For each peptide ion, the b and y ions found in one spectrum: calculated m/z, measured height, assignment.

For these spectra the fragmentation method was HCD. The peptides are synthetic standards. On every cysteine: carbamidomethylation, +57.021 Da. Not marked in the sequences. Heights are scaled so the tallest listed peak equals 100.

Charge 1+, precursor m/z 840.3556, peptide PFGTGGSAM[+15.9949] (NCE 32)
166.053 98 y1
237.090 100 y2
245.128 80 b2
302.150 90 b3
324.122 40 y3
381.144 20 y4
403.198 77 b4
438.165 64 y5
460.219 36 b5
517.241 32 b6
539.213 46 y6
596.234 100 y7
604.273 51 b7
675.310 69 b8
743.303 52 y8

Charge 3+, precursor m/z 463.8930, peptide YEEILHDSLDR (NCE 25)
175.119 6 y1
290.146 1 y2
293.113 22 b2
371.678 21 y6++
393.195 2 b6++
403.230 1 y3
422.156 4 b3
428.220 21 y7++
450.709 1 b7++
484.762 16 y8++
490.262 7 y4
535.240 2 b4
549.283 100 y9++
605.289 31 y5
613.804 84 y10++
742.348 17 y6
855.432 9 y7
968.516 1 y8

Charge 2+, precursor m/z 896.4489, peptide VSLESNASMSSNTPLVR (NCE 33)
175.119 25 y1
187.108 11 b2
274.187 6 y2
300.192 3 b3
429.234 8 b4
484.324 42 y4
585.372 10 y5
699.415 10 y6
701.346 7 b7
786.447 23 y7
873.479 60 y8
1004.519 44 y9
1091.551 100 y10
1162.589 41 y11
1276.631 28 y12
1363.663 40 y13
1492.706 11 y14

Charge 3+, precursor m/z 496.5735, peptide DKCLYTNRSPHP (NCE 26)
116.071 60 y1
244.129 12 b2
253.130 2 y2
404.160 7 b3
404.707 3 y7++
486.238 11 y8++
517.244 3 b4
542.780 27 y9++
569.769 8 b9++
618.296 9 b10++
622.796 100 y10++
680.307 2 b5
686.825 76 b11++
808.406 2 y7
971.469 1 y8

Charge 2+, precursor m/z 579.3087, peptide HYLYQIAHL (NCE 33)
132.102 4 y1
269.161 100 y2
301.130 81 b2
340.198 31 y3
353.171 12 b5++
414.214 20 b3
453.282 12 y4
513.761 7 b8++
577.277 14 b4
581.341 6 y5
705.336 35 b5
744.404 19 y6
818.420 24 b6
857.488 33 y7
889.457 46 b7
1020.551 28 y8

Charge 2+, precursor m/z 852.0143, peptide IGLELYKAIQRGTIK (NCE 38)
147.113 17 y1
171.113 50 b2
260.197 5 y2
284.197 36 b3
413.239 51 b4
418.266 6 y4
507.825 7 y9++
526.324 5 b5
574.367 11 y5
589.356 10 y10++
645.898 8 y11++
702.426 17 y6
710.420 8 y12++
722.420 3 b13++
795.472 9 y14++
815.510 28 y7
886.547 100 y8
888.519 6 b8
1014.642 72 y9
1177.705 68 y10
1290.789 34 y11
1419.832 12 y12
1589.937 3 y14

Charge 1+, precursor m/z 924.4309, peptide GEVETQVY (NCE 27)
182.081 28 y1
187.071 36 b2
281.150 15 y2
286.140 81 b3
409.208 24 y3
415.182 73 b4
510.256 20 y4
516.230 67 b5
639.298 4 y5
644.289 100 b6
738.367 2 y6
743.357 98 b7